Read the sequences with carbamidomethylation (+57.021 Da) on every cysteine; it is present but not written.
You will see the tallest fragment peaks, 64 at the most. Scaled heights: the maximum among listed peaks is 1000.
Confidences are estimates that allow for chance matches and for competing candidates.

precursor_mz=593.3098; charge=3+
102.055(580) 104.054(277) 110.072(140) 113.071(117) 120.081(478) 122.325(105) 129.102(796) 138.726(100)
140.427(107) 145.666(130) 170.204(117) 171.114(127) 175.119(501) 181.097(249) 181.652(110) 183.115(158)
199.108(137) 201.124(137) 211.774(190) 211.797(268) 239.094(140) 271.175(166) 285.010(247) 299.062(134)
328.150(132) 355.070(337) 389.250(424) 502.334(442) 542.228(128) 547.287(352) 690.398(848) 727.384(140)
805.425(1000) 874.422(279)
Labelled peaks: {"102.055": "immonium E", "104.054": "immonium M", "120.081": "immonium F", "171.114": "int. PT-CO", "175.119": "y(1)", "181.097": "int. PT-H2O", "199.108": "int. PT", "271.175": "y(2)-NH3", "328.150": "int. PTE", "389.250": "y(3)", "502.334": "y(4)", "547.287": "b(5)", "690.398": "y(6)", "727.384": "b(7)-H2O", "805.425": "y(7)", "874.422": "b(8)"}
Leading candidate: FKGDVPTEVDGMLTLR (strong, 90%)
Modified residues: none
Calculated monoisotopic mass: 1776.9080 Da
Error: -0.3 ppm
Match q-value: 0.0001
Source protein: Polyisoprenoid-binding protein (H16_A3121, Q0K725)
Neutral mass: 1776.908 Da
Order not shown by the fragments: F1-V5, P6-E8, G11-M12, T14-L15

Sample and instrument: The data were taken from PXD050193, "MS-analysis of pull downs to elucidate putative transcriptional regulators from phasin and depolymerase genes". Sample from Cupriavidus necator H16. Conditions of this sample: strain: Re2058/pCB113 (derived from H16); material: promoter pull-down eluate from crude protein extract; medium: mineral salts medium with canola oil and urea; treatment: promoter DNA pull-down. Cleavage enzyme: trypsin. Spectra were acquired on Q Exactive HF. Charge deconvolution was applied to those fragments whose charge was readable.